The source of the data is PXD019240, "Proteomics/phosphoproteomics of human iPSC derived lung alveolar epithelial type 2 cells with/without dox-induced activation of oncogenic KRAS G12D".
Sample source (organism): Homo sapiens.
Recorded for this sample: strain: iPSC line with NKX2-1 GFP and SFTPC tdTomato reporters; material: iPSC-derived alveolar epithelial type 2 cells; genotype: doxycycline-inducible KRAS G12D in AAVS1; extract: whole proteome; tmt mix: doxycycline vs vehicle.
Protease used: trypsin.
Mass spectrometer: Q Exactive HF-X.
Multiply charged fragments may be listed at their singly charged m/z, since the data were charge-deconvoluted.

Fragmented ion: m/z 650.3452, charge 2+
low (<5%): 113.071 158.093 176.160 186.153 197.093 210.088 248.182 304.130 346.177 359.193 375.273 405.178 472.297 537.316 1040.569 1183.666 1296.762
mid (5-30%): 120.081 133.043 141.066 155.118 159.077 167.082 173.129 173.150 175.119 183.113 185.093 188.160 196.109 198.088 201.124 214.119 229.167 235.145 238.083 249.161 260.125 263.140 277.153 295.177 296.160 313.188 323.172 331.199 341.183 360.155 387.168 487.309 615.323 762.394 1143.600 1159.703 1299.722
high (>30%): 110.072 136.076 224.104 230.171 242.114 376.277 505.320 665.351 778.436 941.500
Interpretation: GTTVYLC[+57.0215]EK[+229.1629] - high
Modified residues: carbamidomethylation on C7 and a TMT 6/10/11-plex tag on K9
Bonds covered: 7 of 8
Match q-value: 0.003
Source protein: Exosome complex exonuclease RRP44 (DIS3, Q9Y2L1)
Position in protein: 527-535
Peak labels: {"y1": 376.277, "y2": 505.320, "y3": 665.351, "y4": 778.436, "y5": 941.500, "y6": 1040.569, "b2": 159.077, "b3": 260.125, "b4": 359.193, "y2-H2O": 487.309, "b2-H2O": 141.066, "b3-H2O": 242.114, "b4-H2O": 341.183, "a4": 331.199, "int. TV-CO": 173.129, "int. TV-H2O": 183.113, "int. TV": 201.124, "int. VY-CO": 235.145, "int. VY": 263.140, "imm. C(cam)": 133.043, "imm. Y": 136.076, "tag ion": 230.171}